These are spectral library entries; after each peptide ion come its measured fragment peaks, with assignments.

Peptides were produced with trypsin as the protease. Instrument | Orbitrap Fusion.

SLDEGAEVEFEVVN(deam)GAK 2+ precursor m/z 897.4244
147.1128	12	y1
149.1220	65	?
149.1313	31	?
173.1279	57	a2
173.4273	83	?
175.1185	12	?
193.0963	11	?
200.1028	10	?
200.1395	9	y2-H2O
201.1228	31	b2
217.0799	12	int(DE-CO)
217.6682	10	?
226.0113	10	?
229.1181	20	int(LD)
244.1667	12	?
245.0756	33	int(DE)
258.1083	15	int(EGA)
275.1719	29	y3
277.1181	21	int(EF)
288.0861	12	?
298.3076	12	?
300.1552	16	int(AEV)
302.0977	24	int(DEG)
311.1730	11	?
316.1498	33	b3
324.0421	10	?
373.1367	12	int(DEGA)
390.1985	100	y4
427.1877	11	b4-H2O
439.2180	17	?
489.2665	38	y5
541.7744	14	?
573.2548	21	b6
588.3382	30	y6
684.2921	14	b7-H2O
702.2952	18	b7
717.3793	38	y7
719.3629	15	?
738.3524	15	?
763.3973	30	?
821.3961	13	?
844.4188	13	?
864.4429	50	y8
876.4371	13	?
889.4090	23	?
891.4598	29	?
962.4413	17	?
975.4976	19	?
985.4686	17	?
987.9910	16	?
993.4811	83	y9
1081.5369	18	?
1092.5533	60	y10
1117.5793	15	?
1221.5940	50	y11
1292.6475	24	y12
1349.6553	44	y13
1478.7236	17	y14
1479.6847	16	?
Est. probability: 99%